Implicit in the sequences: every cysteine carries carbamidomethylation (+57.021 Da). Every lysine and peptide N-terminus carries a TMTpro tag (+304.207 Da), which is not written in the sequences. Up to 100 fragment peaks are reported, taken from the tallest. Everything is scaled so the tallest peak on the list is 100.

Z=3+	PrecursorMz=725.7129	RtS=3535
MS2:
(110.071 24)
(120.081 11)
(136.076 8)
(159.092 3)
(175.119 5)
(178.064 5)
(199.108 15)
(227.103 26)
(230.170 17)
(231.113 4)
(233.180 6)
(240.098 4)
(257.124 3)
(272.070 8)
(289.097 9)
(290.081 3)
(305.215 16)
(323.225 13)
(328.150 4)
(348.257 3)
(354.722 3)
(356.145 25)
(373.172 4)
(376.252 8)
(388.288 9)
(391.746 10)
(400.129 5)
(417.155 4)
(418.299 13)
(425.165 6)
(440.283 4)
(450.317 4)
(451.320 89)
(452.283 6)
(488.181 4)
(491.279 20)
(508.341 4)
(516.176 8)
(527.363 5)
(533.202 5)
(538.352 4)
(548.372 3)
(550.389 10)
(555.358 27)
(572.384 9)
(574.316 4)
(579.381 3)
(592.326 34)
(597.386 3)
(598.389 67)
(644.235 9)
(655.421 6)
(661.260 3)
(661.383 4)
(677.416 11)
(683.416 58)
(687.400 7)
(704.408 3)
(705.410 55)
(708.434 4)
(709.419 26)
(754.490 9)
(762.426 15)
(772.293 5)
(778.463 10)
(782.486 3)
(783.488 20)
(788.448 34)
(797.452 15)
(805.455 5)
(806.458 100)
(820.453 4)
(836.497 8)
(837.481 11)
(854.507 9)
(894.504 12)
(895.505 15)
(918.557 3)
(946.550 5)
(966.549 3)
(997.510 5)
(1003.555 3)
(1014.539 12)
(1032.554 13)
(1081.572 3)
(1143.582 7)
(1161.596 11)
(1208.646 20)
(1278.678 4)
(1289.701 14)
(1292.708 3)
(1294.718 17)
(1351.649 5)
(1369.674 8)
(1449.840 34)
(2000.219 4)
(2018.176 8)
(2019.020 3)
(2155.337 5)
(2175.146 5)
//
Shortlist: {"ADTLTPEECQQFK": "high, 99%"}
Elemental formula: C82[13C]14H153N19[15N]4O31S; Share of listed intensity explained: 57%; Cleavages seen: 10 of 12; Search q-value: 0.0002; Measured neutral mass: 2174.117 Da
Identified fragments: y1 (451.320), y2 (598.389), y4 (854.507), y5 (1014.539), y6 (1143.582), y8 (1369.674), b1 (376.252), b2 (491.279), b3 (592.326), b4 (705.410), b5 (806.458), b7 (1032.554), b8 (1161.596), y3-H2O (708.434), y3-NH3 (709.419), y4-H2O (836.497), y4-NH3 (837.481), y5-NH3 (997.510), b3-H2O (574.316), b4-H2O (687.400), b5-H2O (788.448), a1 (348.257), a4 (677.416), a5 (778.463), internal TP (199.108), internal PE (227.103), internal QQ (257.124), internal EC-H2O (272.070), internal CQ (289.097), internal EC (290.081), internal TPE (328.150), internal PEE (356.145), internal CQQ (417.155), internal PEEC (516.176), internal PEECQ (644.235), internal PEECQQ (772.293), imm. F (120.081), whole tag (305.215)

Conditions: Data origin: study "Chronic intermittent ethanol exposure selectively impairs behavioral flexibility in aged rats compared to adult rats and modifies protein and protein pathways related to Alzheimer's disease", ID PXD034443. The sample analysed here came from Rattus norvegicus. Sample details: material: hippocampus; time: young adult (8 weeks old at start); tmt mix: ethanol gavage and water gavage rats; fraction: 17. The proteins were cleaved with trypsin. MS used: Q Exactive HF.